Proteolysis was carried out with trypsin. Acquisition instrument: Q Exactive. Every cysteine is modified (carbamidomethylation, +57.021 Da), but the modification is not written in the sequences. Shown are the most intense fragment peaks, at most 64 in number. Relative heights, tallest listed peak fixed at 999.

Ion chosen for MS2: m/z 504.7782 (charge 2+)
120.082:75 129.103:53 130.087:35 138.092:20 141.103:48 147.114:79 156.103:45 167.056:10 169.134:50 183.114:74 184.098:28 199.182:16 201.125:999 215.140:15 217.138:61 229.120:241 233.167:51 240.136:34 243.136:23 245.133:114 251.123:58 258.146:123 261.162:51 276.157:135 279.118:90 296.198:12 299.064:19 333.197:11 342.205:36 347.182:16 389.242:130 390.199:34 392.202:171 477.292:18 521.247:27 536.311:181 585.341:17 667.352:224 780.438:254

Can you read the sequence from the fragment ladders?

Given a precursor m/z of 504.7782 and a charge of 2+, the neutral mass equals 1007.542 Da.

Reading the y ions from the C-terminus, with water plus a proton (19.018) as the start:
y1 147.114: +128.096 = K
y2 276.157: +129.043 = E
y3 389.242: +113.085 = L/I
y4 536.311: +147.069 = F
y5 667.352: +131.041 = M
y6 780.438: +113.086 = L/I
Step from the last y ion to MH+: 228.11 = possibly D + L/I, or E + V, or M + P

With a proton (1.007) as the starting point, the b ladder from the N-terminus reads:
b2 229.120: +228.113 = possibly D + L/I, or E + V, or M + P
b3 342.205: +113.085 = L/I

Together the steps give <gap 228.113>LMFLEK, with each open stretch written as its mass. L = Leu or Ile.

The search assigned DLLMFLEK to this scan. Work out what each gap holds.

DL accounts for the 228.113 gap (calc. 228.111).
Total: 1007.536 Da calculated, 1007.542 Da from the precursor.

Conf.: secure
Peak assignments: 120.08 immonium F, 129.10 y1-H2O, 130.09 y1-NH3, 147.11 y1, 201.13 a2, 215.14 int LE-CO, 217.14 int LM-CO, 229.12 b2, 233.17 int FL-CO, 243.14 int LE, 245.13 int LM, 251.12 int MF-CO, 258.15 y2-H2O, 261.16 int FL, 276.16 y2, 279.12 int MF, 342.21 b3, 389.24 y3, 392.20 int LMF, 521.25 int MFLE, 536.31 y4, 667.35 y5, 780.44 y6